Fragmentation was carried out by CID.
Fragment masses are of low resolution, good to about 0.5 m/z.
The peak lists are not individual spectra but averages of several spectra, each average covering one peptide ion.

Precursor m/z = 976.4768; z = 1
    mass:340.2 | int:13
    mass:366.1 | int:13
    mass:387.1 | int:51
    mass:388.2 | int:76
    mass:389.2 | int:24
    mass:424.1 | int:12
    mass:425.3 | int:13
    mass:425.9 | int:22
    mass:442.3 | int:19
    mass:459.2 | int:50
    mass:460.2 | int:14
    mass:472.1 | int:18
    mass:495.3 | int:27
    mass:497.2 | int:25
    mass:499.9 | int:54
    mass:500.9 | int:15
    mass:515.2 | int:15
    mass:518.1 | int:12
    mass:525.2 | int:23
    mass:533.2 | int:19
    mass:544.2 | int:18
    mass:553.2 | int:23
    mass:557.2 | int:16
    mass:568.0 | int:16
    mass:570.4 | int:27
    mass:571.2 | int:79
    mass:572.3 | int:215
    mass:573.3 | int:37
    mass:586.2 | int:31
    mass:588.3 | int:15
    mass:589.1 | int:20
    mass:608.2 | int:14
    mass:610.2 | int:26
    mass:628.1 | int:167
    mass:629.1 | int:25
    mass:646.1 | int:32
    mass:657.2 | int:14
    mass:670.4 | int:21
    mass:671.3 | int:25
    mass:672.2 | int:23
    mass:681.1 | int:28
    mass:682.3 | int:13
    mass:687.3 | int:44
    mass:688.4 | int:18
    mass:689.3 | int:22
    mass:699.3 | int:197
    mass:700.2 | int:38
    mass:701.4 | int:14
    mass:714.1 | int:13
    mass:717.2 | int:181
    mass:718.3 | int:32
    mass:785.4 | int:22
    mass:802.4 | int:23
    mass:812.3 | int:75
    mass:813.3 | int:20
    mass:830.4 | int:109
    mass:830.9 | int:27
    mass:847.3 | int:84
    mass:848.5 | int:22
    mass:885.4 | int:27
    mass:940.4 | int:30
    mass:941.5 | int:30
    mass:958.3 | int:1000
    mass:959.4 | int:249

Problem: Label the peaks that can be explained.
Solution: 572.3 (y6) | 847.3 (y8 +C(cam)D) | 717.2 (b7) | 628.1 (b6-H2O) | 699.3 (b7-H2O) | 812.3 (b8-H2O) | 830.4 (b8 or y8-NH3) | 958.3 (precursor-H2O) | 573.3 (y6 isotope) | 629.1 (b6-H2O isotope) | 700.2 (b7-H2O isotope) | 718.3 (b7 isotope)

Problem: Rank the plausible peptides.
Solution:
1. EC(cam)DLAGAIK (0.99)

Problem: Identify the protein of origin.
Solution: Glucose-6-phosphate isomerase (pgi, P0A6T1), residues 72 to 80.

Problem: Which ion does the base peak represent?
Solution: m/z 958.3: precursor-H2O, the whole peptide after loss of water.

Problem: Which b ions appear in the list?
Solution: b7.